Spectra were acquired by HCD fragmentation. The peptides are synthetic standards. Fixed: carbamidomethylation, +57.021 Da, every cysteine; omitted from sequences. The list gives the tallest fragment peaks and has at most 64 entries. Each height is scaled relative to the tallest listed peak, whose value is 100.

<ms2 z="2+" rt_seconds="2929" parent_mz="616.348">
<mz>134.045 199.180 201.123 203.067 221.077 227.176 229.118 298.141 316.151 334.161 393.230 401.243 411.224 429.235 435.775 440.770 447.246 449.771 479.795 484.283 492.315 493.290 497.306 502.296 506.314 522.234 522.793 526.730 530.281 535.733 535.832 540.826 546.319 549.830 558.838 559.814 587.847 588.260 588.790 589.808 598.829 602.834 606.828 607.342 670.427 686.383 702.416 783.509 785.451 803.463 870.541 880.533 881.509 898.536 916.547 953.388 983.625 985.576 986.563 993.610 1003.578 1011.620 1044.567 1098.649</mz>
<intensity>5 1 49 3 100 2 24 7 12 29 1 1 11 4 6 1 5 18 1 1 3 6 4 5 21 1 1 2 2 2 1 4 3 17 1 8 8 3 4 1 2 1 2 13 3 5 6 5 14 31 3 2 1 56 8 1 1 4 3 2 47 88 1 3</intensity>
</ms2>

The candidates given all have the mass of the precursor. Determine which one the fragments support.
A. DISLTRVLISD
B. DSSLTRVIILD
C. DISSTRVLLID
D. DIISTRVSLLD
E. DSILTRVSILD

Choice A (DISLTRVLISD).

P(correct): 99%
Annotated peaks: 134.045 (y_1) | 199.180 (int LI-CO) | 201.123 (a_2) | 203.067 (y_2-H2O) | 221.077 (y_2) | 227.176 (int LI) | 229.118 (b_2) | 298.141 (b_3-H2O) | 316.151 (b_3) | 334.161 (y_3) | 393.230 (b_7 2+) | 401.243 (a_4) | 411.224 (b_4-H2O) | 429.235 (b_4) | 440.770 (b_8-H2O 2+) | 447.246 (y_4) | 449.771 (b_8 2+) | 493.290 (y_9-H2O 2+) | 497.306 (b_9-H2O 2+) | 502.296 (y_9 2+) | 506.314 (b_9 2+) | 530.281 (b_5) | 540.826 (b_10-H2O 2+) | 546.319 (y_5) | 549.830 (b_10 2+) | 558.838 (y_10 2+) | 607.342 (precursor-H2O 2+) | 686.383 (b_6) | 702.416 (y_6) | 785.451 (b_7) | 803.463 (y_7) | 870.541 (a_8) | 880.533 (b_8-H2O) | 881.509 (b_8-NH3) | 898.536 (b_8) | 916.547 (y_8) | 983.625 (a_9) | 985.576 (y_9-H2O) | 993.610 (b_9-H2O) | 1003.578 (y_9) | 1011.620 (b_9) | 1098.649 (b_10)